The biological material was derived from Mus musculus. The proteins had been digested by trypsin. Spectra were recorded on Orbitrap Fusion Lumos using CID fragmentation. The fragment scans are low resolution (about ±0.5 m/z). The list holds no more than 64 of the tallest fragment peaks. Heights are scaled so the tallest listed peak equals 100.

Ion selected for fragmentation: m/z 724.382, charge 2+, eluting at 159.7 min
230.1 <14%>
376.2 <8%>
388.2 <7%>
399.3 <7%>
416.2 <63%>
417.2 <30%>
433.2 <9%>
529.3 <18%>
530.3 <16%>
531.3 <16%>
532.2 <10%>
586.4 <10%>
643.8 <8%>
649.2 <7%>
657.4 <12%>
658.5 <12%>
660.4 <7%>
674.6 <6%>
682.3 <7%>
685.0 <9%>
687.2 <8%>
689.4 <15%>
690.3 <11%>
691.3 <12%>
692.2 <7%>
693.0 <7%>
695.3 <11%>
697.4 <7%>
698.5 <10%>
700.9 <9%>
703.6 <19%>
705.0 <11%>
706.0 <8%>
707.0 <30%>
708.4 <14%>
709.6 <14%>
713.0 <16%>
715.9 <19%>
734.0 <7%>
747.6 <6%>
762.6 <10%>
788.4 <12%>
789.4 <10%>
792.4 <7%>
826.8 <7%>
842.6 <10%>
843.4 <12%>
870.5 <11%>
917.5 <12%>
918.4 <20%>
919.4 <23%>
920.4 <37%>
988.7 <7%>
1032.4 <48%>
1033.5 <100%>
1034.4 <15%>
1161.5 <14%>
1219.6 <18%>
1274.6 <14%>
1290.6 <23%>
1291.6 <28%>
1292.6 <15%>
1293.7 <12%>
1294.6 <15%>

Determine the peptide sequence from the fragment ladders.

The uncharged mass of the precursor at m/z 724.382 (2+) is 1446.749 Da.

y series, C-terminal end first, starting from the mass of water plus a proton (19.018):
y 660.4: +641.4 = a gap, left open
y 919.4: +259.0 = a gap that could be C(+57.02) + V, or M + Q
y 1032.4: +113.0 = L/I
How far from the last y ion to MH+? 415.4 = W with the terminal +229.16

Reading from the N-terminal end, the b series starts at a proton (1.007):
b2 529.3: +528.3 = a gap that could be L/I + W, after taking off the terminal +229.16
b3 586.4: +57.1 = G
b4 657.4: +71.0 = A
b5 788.4: +131.0 = M
b6 917.5: +129.1 = E
From the last b ion up to MH+ less water: 512.2 = a gap, left open

The steps fix (tmt)-WLGAME<gap 512.2>, where a mass stands for residues that they leave open. L is written for L/I.

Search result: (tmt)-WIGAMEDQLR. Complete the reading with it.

512.2 Da is DQLR, whose residues add up to 512.271.
Total: 1446.749 Da calculated, 1446.749 Da from the precursor.

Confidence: 0.99
Fragment annotation: a1+ = 388.2, y3-NH3+ = 399.3, y3+ or b1+ = 416.2, b2+ = 529.3, b3+ = 586.4, b4+ = 657.4, y5+ = 660.4, b5+ = 788.4, b6+ = 917.5, y8+ = 919.4, y9+ = 1032.4